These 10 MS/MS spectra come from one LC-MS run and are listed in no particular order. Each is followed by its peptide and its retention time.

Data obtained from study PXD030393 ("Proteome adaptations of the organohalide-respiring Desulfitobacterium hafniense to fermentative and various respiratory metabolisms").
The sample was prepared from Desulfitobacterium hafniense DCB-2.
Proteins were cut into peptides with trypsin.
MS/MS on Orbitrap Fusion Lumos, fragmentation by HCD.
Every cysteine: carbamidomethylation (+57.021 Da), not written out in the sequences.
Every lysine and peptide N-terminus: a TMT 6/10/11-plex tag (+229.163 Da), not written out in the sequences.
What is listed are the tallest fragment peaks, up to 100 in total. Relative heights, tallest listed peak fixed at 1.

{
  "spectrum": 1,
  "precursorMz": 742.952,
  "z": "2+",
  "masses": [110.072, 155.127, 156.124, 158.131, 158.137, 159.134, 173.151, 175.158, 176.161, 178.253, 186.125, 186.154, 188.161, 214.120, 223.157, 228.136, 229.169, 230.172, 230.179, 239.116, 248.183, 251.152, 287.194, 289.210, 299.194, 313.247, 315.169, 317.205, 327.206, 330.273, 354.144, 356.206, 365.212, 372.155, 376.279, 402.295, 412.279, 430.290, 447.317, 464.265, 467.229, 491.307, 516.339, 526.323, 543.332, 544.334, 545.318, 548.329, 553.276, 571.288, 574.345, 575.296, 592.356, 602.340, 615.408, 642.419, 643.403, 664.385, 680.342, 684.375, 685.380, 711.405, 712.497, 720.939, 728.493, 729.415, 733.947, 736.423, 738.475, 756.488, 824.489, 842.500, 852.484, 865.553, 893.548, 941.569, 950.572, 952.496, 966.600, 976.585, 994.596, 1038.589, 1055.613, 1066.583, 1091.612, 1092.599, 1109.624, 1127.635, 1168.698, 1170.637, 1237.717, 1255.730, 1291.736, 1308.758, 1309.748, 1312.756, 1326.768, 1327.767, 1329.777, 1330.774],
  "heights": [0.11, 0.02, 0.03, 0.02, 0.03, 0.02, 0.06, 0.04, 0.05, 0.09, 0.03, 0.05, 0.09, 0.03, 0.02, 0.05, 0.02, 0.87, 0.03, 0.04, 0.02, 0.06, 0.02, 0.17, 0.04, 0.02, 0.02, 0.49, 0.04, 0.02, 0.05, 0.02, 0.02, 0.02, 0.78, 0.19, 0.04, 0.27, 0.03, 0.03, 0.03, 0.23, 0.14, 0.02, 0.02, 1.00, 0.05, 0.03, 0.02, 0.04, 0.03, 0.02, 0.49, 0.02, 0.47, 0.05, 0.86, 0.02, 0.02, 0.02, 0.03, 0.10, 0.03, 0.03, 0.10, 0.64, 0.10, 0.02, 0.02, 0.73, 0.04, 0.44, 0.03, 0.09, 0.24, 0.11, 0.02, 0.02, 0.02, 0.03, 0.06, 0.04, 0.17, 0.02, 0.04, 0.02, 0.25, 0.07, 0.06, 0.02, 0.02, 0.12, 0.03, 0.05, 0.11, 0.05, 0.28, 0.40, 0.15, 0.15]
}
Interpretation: SINVLHTDK (99%)
Assigned peaks:
110.072 immonium H
186.125 NV-CO internal
214.120 NV internal
223.157 LH-CO internal
228.136 IN internal
230.172 whole tag
239.116 HT internal
251.152 LH internal
289.210 a1+
317.205 b1+
327.206 INV internal
354.144 HTD internal
356.206 y4-H2O++
365.212 y4++
376.279 y1+
402.295 a2+
412.279 b2-H2O+
430.290 b2+
464.265 NVLH internal
467.229 LHTD internal
491.307 y2+
516.339 a3+
526.323 b3-H2O+
544.334 b3+
574.345 y3-H2O+
592.356 y3+
615.408 a4+
643.403 b4+
711.405 y4-H2O+
728.493 a5+
729.415 y4+
733.947 prec-H2O++
738.475 b5-H2O+
756.488 b5+
824.489 y5-H2O+
842.500 y5+
865.553 a6+
893.548 b6+
941.569 y6+
966.600 a7+
976.585 b7-H2O+
994.596 b7+
1038.589 y7-NH3+
1055.613 y7+
1091.612 b8-H2O+
1092.599 b8-NH3+
1109.624 b8+
1168.698 y8+
Retention time: 71.2 min

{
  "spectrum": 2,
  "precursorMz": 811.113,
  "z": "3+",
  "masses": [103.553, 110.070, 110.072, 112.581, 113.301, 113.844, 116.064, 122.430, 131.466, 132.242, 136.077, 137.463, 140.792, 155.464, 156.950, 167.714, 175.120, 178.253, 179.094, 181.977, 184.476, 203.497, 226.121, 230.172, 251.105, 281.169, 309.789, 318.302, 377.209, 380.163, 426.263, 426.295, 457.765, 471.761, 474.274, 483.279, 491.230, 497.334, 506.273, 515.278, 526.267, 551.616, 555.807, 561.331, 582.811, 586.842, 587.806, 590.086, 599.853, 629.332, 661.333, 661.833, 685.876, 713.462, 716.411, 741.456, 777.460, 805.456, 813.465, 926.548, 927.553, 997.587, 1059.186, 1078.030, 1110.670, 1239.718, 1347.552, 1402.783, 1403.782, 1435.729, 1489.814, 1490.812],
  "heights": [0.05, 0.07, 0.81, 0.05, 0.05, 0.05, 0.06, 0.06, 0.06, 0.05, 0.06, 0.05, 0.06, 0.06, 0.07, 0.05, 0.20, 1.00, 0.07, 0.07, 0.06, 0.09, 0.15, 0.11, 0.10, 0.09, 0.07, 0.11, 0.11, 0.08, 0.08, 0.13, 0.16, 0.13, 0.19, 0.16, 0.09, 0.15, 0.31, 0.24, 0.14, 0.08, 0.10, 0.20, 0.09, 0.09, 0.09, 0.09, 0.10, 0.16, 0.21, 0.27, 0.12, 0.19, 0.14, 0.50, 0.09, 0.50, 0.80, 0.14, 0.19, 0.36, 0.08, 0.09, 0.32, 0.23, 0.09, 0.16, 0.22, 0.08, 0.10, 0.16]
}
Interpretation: M[+15.9949]IAPFHSYELALPQSNVIR (99%)
Assigned peaks:
110.072 immonium H
136.077 immonium Y
175.120 y1+
226.121 PQ internal
230.172 whole tag
251.105 SY internal
377.209 b1+
426.295 b2-CH4SO+
471.761 b6++
497.334 b3-CH4SO+
506.273 b7-H2O++
515.278 b7++
526.267 PQSNV internal
561.331 b3+
587.806 b8-H2O++
661.333 b9++
661.833 b9++ M+1
716.411 y6+
741.456 b5-CH4SO+
777.460 a5+
805.456 b5+
813.465 y7+
926.548 y8+
997.587 y9+
1110.670 y10+
1239.718 y11+
1402.783 y12+
1403.782 y12+ M+1
1489.814 y13+
1490.812 y13+ M+1
Retention time: 97.9 min

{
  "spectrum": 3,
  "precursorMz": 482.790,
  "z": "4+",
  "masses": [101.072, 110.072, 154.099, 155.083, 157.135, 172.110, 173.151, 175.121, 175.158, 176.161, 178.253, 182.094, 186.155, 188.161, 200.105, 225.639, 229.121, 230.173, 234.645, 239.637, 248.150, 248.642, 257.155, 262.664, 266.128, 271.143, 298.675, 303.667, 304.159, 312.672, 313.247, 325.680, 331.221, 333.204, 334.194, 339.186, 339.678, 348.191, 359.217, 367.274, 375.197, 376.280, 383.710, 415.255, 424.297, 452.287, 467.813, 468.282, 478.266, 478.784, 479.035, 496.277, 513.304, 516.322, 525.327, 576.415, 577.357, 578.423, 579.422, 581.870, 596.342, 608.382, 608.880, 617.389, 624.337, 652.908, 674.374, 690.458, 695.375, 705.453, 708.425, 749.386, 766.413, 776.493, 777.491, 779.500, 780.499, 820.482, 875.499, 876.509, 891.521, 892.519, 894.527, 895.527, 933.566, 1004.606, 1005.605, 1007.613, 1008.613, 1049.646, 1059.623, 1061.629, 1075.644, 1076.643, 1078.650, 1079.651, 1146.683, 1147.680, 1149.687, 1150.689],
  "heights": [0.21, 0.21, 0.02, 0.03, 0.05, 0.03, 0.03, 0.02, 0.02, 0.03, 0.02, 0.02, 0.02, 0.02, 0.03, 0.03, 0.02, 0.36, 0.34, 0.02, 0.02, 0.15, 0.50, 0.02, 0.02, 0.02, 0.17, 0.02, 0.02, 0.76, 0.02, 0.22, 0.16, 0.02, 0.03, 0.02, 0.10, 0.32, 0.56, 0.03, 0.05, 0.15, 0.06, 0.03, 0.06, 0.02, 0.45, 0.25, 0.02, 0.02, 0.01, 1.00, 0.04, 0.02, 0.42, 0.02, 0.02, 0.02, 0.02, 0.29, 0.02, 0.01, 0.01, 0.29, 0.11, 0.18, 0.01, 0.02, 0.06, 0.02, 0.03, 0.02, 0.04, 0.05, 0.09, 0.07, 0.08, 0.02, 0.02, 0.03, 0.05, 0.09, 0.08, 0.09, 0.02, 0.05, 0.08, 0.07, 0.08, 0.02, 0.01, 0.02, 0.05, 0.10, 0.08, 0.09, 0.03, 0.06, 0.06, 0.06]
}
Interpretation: EHQAALDSNKK (99%)
Assigned peaks:
101.072 immonium Q
110.072 immonium H
172.110 QA-CO internal
200.105 QA internal
229.121 LD internal
230.173 whole tag
239.637 b2-H2O++
248.642 b2++
266.128 HQ internal
271.143 QAA internal
303.667 b3-H2O++
304.159 b3-NH3++
312.672 b3++
331.221 a1+
339.186 b4-H2O++
339.678 b4-NH3++
348.191 b4++
359.217 b1+
367.274 y2++
375.197 b5-NH3++
376.280 y1+
383.710 b5++
424.297 y3++
467.813 y4++
468.282 a2+
478.266 b2-H2O+
496.277 b2+
516.322 y5-H2O++
525.327 y5++
581.870 y6++
596.342 a3+
608.382 y7-H2O++
608.880 y7-NH3++
617.389 y7++
624.337 b3+
652.908 y8++
674.374 DSNK internal
695.375 b4+
708.425 y9-NH3++
749.386 b5-NH3+
766.413 b5+
1049.646 y5+
Retention time: 50.7 min

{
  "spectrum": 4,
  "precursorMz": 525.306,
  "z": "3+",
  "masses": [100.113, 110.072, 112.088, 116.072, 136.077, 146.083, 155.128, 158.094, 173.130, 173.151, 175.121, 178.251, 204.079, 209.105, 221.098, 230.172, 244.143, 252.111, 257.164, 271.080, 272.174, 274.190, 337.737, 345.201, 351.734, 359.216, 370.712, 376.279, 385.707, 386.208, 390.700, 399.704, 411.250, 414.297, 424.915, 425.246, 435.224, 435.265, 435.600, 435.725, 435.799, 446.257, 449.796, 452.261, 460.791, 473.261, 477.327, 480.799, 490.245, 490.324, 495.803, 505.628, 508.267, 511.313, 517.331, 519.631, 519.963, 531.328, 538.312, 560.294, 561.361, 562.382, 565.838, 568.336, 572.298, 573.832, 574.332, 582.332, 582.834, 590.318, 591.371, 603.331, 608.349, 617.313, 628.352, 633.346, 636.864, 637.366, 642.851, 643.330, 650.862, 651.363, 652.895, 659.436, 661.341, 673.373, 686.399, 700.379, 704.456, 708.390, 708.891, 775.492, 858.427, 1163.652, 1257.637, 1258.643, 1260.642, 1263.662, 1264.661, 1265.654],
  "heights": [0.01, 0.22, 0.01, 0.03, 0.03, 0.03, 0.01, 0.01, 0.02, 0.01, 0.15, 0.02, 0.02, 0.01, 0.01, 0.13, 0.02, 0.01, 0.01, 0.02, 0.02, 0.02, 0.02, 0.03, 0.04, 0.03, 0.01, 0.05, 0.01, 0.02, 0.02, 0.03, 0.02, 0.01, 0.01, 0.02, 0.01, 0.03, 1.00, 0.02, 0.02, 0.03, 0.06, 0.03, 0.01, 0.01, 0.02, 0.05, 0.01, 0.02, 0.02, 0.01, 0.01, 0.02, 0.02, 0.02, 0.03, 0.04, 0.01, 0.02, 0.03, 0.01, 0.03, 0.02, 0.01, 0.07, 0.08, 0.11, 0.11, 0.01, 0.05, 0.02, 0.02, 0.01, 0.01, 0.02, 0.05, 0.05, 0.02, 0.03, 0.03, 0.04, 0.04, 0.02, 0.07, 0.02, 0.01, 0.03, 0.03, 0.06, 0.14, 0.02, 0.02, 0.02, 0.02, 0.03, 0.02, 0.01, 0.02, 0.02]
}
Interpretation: EKGFENHVR (99%)
Assigned peaks:
110.072 immonium H
112.088 immonium R-NH3
158.094 y1-NH3+
175.121 y1+
230.172 whole tag
257.164 y2-NH3+
274.190 y2+
359.216 b1+
411.250 y3+
460.791 b4++
508.267 y4-NH3+
519.631 prec-NH3+++
519.963 prec-NH3+++ M+1
582.332 b6++
582.834 b6++ M+1
608.349 y8++
650.862 b7++
651.363 b7++ M+1
858.427 y7+
1163.652 b6+
Retention time: 50.3 min

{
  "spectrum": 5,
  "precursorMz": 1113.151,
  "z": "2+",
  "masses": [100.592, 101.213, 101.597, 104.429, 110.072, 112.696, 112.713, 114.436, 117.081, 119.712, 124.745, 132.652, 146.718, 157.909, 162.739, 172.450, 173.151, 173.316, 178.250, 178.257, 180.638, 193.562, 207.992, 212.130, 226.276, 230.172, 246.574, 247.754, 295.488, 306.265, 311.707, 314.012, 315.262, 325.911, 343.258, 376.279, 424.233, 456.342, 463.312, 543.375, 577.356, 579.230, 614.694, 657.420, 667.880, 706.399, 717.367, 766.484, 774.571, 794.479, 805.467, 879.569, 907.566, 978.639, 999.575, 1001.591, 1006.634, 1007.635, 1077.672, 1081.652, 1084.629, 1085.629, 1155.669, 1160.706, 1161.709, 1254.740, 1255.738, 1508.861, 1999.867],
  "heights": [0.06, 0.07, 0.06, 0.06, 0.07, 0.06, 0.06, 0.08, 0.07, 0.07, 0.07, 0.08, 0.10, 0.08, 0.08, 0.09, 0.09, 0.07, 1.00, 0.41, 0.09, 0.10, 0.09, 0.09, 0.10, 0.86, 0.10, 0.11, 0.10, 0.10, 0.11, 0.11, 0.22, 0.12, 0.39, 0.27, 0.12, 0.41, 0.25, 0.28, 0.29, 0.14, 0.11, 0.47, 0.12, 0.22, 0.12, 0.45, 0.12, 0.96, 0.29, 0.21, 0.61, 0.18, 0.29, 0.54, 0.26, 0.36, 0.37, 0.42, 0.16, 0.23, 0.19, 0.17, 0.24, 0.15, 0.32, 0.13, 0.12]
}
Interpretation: LLSNHIVAM[+15.9949]PVVENSK (99%)
Assigned peaks:
110.072 immonium H
230.172 whole tag
315.262 a1+
343.258 b1+
376.279 y1+
456.342 b2+
463.312 y2+
543.375 b3+
577.356 y3+
657.420 b4+
706.399 y4+
766.484 a5+
794.479 b5+
805.467 y5+
879.569 a6+
907.566 b6+
978.639 a7+
1001.591 y7+
1006.634 b7+
1077.672 b8+
1084.629 y8-CH4SO+
1155.669 y9-CH4SO+
1160.706 b9-CH4SO+
1161.709 b9-CH4SO+ M+1
1254.740 y10-CH4SO+
Retention time: 84.4 min

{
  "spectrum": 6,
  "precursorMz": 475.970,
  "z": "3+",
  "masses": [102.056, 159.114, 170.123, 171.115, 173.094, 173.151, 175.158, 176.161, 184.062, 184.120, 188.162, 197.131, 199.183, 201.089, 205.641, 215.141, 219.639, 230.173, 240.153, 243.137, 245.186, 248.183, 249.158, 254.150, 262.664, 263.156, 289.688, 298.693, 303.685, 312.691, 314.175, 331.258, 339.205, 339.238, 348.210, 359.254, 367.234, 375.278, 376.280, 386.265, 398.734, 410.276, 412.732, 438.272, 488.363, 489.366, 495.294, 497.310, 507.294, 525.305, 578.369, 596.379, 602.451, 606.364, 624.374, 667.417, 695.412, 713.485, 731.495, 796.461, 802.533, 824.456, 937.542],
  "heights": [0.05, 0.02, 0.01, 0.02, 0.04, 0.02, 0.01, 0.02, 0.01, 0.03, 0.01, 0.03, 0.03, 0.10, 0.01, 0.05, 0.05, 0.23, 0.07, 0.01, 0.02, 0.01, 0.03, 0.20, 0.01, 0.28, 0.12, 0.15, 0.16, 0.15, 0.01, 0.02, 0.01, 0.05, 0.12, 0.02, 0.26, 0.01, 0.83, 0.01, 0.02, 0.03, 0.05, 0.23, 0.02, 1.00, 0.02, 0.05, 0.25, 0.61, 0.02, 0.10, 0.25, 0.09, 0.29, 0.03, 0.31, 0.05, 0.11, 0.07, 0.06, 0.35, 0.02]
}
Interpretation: HASVAEILK (99%)
Assigned peaks:
102.056 immonium E
171.115 VA internal
173.094 AE-CO internal
184.120 b1++
201.089 AE internal
215.141 EI-CO internal
219.639 b2++
230.173 whole tag
243.137 EI internal
245.186 y2++
254.150 b3-H2O++
263.156 b3++
303.685 b4-H2O++
312.691 b4++
314.175 AEI internal
339.205 b5-H2O++
339.238 a1+
348.210 b5++
359.254 y1-NH3+
367.234 b1+
376.280 y1+
410.276 a2+
412.732 b6++
438.272 b2+
489.366 y2+
497.310 a3+
507.294 b3-H2O+
525.305 b3+
596.379 a4+
602.451 y3+
606.364 b4-H2O+
624.374 b4+
667.417 a5+
695.412 b5+
713.485 y4-H2O+
731.495 y4+
796.461 a6+
802.533 y5+
824.456 b6+
937.542 b7+
Retention time: 75.2 min

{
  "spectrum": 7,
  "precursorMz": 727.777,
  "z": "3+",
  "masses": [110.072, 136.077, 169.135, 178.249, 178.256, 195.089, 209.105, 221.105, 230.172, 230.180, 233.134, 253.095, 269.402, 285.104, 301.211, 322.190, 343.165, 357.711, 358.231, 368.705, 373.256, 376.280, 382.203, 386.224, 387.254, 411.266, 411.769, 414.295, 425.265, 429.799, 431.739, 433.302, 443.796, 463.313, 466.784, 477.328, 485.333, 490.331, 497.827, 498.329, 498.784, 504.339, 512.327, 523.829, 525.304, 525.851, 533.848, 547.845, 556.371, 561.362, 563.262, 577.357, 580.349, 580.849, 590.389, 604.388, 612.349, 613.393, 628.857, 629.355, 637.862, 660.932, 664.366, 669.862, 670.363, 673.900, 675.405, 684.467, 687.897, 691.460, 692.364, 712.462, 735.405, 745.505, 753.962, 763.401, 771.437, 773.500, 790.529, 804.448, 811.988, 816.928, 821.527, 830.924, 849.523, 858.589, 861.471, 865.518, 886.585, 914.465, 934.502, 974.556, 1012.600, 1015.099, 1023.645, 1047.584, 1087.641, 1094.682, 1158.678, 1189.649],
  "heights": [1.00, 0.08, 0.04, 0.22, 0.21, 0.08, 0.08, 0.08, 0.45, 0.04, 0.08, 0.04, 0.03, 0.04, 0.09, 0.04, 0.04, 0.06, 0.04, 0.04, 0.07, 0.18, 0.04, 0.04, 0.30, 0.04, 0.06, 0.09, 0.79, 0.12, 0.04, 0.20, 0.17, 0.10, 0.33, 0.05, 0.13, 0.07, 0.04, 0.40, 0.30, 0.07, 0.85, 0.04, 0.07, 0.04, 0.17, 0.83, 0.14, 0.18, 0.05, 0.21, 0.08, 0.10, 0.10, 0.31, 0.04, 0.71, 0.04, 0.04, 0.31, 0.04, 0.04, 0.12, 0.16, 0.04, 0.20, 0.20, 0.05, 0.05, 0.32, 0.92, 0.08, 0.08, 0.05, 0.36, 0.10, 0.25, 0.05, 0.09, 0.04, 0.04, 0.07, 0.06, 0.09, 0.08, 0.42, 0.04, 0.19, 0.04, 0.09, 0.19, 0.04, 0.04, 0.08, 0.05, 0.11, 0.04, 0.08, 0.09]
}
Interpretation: KGEIHALLGENGAGK (99%)
Assigned peaks:
110.072 immonium H
230.172 whole tag
322.190 IHA internal
376.280 y1+
387.254 b3++
433.302 y2+
443.796 b4++
504.339 y3+
512.327 b5++
547.845 b6++
561.362 y4+
604.388 b7++
660.932 b8++
675.405 y5+
745.505 a3+
753.962 b10++
773.500 b3+
804.448 y6+
858.589 a4+
861.471 y7+
886.585 b4+
974.556 y8+
1023.645 b5+
1087.641 y9+
1094.682 b6+
1158.678 y10+
Retention time: 75.7 min

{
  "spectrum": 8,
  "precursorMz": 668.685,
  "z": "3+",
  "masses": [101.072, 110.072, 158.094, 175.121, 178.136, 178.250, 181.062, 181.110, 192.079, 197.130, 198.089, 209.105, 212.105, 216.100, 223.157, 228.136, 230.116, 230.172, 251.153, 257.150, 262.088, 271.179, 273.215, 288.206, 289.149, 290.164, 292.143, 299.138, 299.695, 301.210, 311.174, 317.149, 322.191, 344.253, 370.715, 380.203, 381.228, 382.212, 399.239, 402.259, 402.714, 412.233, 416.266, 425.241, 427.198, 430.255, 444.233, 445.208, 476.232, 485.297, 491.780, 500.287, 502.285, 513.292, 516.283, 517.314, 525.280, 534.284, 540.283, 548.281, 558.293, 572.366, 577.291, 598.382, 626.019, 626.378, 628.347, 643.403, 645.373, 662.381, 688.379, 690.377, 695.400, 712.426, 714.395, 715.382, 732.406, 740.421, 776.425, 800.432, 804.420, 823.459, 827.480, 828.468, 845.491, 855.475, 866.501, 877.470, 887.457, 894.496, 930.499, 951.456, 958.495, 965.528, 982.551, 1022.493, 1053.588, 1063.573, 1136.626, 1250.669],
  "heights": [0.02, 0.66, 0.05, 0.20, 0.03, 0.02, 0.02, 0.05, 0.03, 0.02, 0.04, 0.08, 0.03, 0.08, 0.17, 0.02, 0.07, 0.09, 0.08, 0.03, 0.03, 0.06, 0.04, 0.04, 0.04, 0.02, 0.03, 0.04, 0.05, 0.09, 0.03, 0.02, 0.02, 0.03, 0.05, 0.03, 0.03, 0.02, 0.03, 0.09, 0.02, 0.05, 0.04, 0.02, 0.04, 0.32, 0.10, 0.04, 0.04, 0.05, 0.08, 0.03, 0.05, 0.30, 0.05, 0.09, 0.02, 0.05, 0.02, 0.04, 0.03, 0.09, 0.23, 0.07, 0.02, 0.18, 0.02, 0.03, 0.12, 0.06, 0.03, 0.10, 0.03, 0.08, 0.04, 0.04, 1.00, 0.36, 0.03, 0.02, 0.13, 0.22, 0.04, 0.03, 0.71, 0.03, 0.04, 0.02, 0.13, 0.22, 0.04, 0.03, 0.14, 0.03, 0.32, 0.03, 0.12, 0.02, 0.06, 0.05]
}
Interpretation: AEM[+15.9949]INM[+15.9949]AHISQTQIR (99%)
Assigned peaks:
101.072 immonium Q
110.072 immonium H
158.094 y1-NH3+
175.121 y1+
181.110 AH-CO internal
198.089 SQ-H2O internal
209.105 AH internal
212.105 QT-H2O internal
216.100 SQ internal
223.157 HI-CO internal
228.136 IN internal
230.116 QT internal
230.172 whole tag
251.153 HI internal
262.088 NM[+15.9949] internal
271.179 y2-NH3+
273.215 a1+
288.206 y2+
299.138 SQT-H2O internal
301.210 b1+
317.149 SQT internal
322.191 AHI internal
399.239 y3-NH3+
402.259 a2+
416.266 y3+
430.255 b2+
445.208 SQTQ internal
491.780 y8++
500.287 y4-NH3+
513.292 b3-CH4SO+
517.314 y4+
577.291 b3+
626.378 b4-CH4SO+
628.347 y5-NH3+
645.373 y5+
662.381 a4+
690.377 b4+
714.395 y6-H2O+
715.382 y6-NH3+
732.406 y6+
740.421 b5-CH4SO+
776.425 a5+
804.420 b5+
827.480 y7-H2O+
828.468 y7-NH3+
845.491 y7+
887.457 b6-CH4SO+
951.456 b6+
958.495 b7-CH4SO+
965.528 y8-NH3+
982.551 y8+
1022.493 b7+
1053.588 y9+
1136.626 y10-CH4SO+
1250.669 y11-CH4SO+
Retention time: 62.3 min

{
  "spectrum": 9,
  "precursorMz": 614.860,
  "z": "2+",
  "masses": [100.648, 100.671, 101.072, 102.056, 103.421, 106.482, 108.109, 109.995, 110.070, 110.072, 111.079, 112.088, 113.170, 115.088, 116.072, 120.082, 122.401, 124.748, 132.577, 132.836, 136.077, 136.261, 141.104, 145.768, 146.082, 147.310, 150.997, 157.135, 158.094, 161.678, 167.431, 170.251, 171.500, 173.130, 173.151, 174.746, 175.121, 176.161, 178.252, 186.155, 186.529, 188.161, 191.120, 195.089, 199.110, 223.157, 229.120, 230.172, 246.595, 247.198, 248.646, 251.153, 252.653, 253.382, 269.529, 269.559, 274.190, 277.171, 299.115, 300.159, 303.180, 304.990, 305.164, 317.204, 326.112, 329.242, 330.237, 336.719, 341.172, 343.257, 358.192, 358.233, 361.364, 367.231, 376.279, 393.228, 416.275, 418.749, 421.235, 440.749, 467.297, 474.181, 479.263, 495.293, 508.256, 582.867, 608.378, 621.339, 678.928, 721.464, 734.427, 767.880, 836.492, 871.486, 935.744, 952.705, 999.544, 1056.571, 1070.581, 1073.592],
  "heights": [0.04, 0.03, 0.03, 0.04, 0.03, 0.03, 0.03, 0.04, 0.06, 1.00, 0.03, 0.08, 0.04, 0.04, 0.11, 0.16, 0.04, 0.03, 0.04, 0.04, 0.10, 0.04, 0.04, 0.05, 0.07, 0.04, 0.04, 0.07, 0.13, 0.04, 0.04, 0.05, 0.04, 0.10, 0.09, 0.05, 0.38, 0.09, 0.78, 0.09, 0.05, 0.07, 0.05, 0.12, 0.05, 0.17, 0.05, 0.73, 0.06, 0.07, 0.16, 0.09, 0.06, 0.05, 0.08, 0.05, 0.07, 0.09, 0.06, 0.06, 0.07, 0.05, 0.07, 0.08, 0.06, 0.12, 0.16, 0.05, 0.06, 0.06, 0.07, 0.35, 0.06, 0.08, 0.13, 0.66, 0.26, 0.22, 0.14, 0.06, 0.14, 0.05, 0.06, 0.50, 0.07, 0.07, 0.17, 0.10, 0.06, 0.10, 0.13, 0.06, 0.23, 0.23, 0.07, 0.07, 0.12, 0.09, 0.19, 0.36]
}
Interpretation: QHIIDAFR (99%)
Assigned peaks:
101.072 immonium Q
110.072 immonium H
112.088 immonium R-NH3
120.082 immonium F
158.094 y1-NH3+
175.121 y1+
230.172 whole tag
300.159 IDA internal
305.164 y2-NH3+
330.237 a1+
358.233 b1+
393.228 y3+
418.749 b5++
467.297 a2+
479.263 HIID internal
495.293 b2+
508.256 y4+
608.378 b3+
621.339 y5+
721.464 b4+
734.427 y6+
836.492 b5+
871.486 y7+
Retention time: 71.8 min

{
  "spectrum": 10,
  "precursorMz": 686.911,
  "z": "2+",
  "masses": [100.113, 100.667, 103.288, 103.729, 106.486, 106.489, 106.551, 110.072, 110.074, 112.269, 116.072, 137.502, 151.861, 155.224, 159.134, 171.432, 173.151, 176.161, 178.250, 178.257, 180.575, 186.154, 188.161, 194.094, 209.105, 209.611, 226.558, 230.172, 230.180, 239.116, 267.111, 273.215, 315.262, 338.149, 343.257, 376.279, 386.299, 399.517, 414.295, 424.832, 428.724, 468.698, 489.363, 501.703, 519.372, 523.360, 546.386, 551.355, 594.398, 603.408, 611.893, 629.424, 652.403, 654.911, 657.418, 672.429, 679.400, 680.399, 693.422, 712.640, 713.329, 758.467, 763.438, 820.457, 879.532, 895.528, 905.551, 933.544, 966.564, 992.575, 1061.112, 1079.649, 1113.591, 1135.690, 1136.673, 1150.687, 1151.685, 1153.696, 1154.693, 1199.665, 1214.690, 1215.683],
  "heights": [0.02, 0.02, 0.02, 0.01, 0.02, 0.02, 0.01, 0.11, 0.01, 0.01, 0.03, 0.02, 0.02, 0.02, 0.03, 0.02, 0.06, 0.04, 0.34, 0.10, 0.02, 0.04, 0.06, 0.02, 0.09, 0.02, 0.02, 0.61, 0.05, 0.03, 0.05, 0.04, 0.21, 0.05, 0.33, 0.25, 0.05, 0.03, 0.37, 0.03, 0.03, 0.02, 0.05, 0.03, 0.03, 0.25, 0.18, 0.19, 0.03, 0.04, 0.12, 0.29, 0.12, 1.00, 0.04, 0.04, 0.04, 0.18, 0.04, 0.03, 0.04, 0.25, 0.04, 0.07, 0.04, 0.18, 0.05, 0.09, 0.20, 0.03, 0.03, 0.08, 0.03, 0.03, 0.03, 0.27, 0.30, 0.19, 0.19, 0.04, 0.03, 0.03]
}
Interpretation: LAHEM[+15.9949]GIK (99%)
Assigned peaks:
110.072 immonium H
230.172 whole tag
315.262 a1+
338.149 AHE internal
343.257 b1+
376.279 y1+
386.299 a2+
414.295 b2+
489.363 y2+
523.360 a3+
546.386 y3+
551.355 b3+
629.424 y4-CH4SO+
652.403 a4+
654.911 prec-CH4SO++
680.399 b4+
693.422 y4+
758.467 y5-CH4SO+
763.438 b5-CH4SO+
820.457 b6-CH4SO+
895.528 y6-CH4SO+
933.544 b7-CH4SO+
966.564 y7-CH4SO+
Retention time: 59.8 min